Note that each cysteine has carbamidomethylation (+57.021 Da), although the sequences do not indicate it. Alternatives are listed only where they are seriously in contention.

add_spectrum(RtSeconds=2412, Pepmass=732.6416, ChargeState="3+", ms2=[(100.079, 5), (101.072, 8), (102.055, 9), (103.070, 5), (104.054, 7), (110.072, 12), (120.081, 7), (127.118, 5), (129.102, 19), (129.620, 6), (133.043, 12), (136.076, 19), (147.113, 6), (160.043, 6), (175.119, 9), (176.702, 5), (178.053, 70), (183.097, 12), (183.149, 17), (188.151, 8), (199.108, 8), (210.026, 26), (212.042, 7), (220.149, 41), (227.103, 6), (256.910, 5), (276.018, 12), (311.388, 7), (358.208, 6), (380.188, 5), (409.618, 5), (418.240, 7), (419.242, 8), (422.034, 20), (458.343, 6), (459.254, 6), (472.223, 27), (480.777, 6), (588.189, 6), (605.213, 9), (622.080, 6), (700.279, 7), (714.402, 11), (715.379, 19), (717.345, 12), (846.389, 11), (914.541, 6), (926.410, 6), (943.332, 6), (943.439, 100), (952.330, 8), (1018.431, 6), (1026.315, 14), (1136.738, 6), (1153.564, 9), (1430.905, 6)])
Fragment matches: 102.055 (imm. E), 104.054 (imm. M), 129.102 (y1-H2O), 133.043 (imm. C(cam)), 136.076 (imm. Y), 147.113 (y1), 358.208 (y3), 459.254 (y4), 472.223 (y8 2+), 588.189 (b5-NH3), 605.213 (b5), 700.279 (internal-PEEETN), 717.345 (y6), 846.389 (y7), 926.410 (y8-NH3), 943.439 (y8), 1026.315 (b8-NH3), 1153.564 (y10)
Potential peptides:
1) MMNNNYDCPLPEEETNPK [probable]
PTMs: only the fixed ones
Calculated monoisotopic mass: 2194.8969 Da
Error: +2.7 ppm
Share of listed intensity explained: 41%
Cleavages seen: 8 of 17
Taxon: Homo sapiens
Neutral mass: 2194.903 Da
Residues the ladder does not order: M1-N5, Y6-C8, P9-L10, N16-P17

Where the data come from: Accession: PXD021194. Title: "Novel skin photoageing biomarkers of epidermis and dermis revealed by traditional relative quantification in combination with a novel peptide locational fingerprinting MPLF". Material from Homo sapiens was analysed. Proteolysis: trypsin. Fragmentation by HCD; spectra measured on Q Exactive.